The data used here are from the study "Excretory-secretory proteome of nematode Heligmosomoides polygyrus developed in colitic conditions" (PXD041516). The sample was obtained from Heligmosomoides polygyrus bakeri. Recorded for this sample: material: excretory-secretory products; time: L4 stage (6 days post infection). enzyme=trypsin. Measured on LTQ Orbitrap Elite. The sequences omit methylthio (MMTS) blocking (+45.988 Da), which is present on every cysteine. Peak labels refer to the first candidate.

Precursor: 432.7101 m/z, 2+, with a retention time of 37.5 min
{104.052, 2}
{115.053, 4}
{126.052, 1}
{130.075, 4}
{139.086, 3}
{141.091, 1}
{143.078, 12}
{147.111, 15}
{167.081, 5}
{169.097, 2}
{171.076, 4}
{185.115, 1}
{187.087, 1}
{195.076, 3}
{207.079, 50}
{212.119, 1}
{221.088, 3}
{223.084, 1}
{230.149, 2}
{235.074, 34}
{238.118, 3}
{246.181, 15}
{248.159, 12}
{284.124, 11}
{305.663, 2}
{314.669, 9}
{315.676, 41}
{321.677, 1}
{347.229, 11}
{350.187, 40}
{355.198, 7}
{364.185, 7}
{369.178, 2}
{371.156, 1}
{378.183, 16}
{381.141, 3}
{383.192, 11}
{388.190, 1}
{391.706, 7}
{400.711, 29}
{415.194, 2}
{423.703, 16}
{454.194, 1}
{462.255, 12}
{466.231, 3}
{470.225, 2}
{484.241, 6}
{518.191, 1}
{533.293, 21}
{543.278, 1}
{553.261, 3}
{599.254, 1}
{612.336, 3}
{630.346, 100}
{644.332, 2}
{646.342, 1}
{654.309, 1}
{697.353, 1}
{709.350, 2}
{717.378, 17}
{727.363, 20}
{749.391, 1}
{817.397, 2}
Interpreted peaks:
ion	m/z
y1 +K	147.11
y2 +T	248.16
y3 +V	347.23
y4 +D	462.26
y5 +A	533.29
y6 +P	630.35
y6^2	315.68
y7 +S	717.38
b2 +M(ox)S	235.07
b5 +PAD	518.19
y2-H2O	230.15
y6-H2O	612.34
y7-H2O^2	350.19
b2-CH4SO	171.08
b5-CH4SO	454.19
b6-CH4SO	553.26
b6-H2O	599.25
b7-CH4SO	654.31
a2	207.08
prec-CH4SO^2	400.71
prec-H2O^2	423.70
int PA	169.10
int PAD	284.12
int SPAD	371.16
int PADV	383.19
int PADVT	484.24
imm. M	104.05
Leading candidate: M(ox)SPADVTK (99%)
Mods: oxidation on M1
Calculated monoisotopic mass: 863.4059 Da
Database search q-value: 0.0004
Protein match: GLOBIN domain-containing protein (HPBE_LOCUS8958, A0A183FNA3)
Position in protein: 19-26
Protein's organism: Heligmosomoides polygyrus
Specificity: one end was not made by the enzyme
Order not fixed by the main ion series: none